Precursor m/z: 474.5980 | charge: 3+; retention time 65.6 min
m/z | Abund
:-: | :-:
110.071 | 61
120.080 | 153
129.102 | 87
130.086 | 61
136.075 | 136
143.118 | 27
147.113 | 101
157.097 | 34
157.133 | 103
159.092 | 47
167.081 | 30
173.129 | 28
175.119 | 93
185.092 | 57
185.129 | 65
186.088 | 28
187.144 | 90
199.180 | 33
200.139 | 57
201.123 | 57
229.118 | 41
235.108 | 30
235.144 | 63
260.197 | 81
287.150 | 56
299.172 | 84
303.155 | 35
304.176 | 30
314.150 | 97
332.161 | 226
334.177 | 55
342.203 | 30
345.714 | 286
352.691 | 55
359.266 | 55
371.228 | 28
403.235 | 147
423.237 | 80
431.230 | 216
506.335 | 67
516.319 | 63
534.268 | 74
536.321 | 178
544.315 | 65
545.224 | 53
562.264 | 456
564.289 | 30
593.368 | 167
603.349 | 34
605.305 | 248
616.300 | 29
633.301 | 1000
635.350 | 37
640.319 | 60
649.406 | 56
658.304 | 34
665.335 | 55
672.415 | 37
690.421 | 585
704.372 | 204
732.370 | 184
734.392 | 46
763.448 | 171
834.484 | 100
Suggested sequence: FREEAVPSFVLK
Chance of being right: 99%
Competing matches: -
Mods: none | Elemental formula: C67H104N16O18 | Calculated mass: 1420.7715 Da | Bonds covered: 9 of 11 | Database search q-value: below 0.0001 | Species: Toxoplasma gondii | Precursor neutral mass: 1420.772 Da | Order not fixed by the main ion series: F1-R2
Ion assignments: 633.301 -> b5; 690.421 -> y6; 562.264 -> b4; 345.714 -> y6++; 605.305 -> a5; 332.161 -> internal-PSF; 431.230 -> internal-VPSF; 704.372 -> a6; 732.370 -> b6; 593.368 -> y5; 120.080 -> F immonium; 147.113 -> y1; 314.150 -> internal-PSF-H2O; 129.102 -> y1-H2O; 260.197 -> y2; 534.268 -> a4; 506.335 -> y4; 544.315 -> internal-PSFVL; 130.086 -> y1-NH3; 185.092 -> internal-PS; 287.150 -> b2-NH3; 359.266 -> y3; 334.177 -> internal-SFV; 672.415 -> y6-H2O; 157.097 -> internal-PS-CO; 304.176 -> b2; 235.108 -> internal-SF; 167.081 -> internal-PS-H2O

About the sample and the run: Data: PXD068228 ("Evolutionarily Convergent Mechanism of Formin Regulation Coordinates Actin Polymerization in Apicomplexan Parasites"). Species of origin: Toxoplasma gondii ME49. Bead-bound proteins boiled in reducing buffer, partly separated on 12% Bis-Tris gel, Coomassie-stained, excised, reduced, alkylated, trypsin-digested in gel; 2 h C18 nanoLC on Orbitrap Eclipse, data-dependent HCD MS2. Sample conditions: strain: ME49; extract: in-gel tryptic digest. The protein sample was treated with trypsin for digestion. The instrument was Orbitrap Eclipse.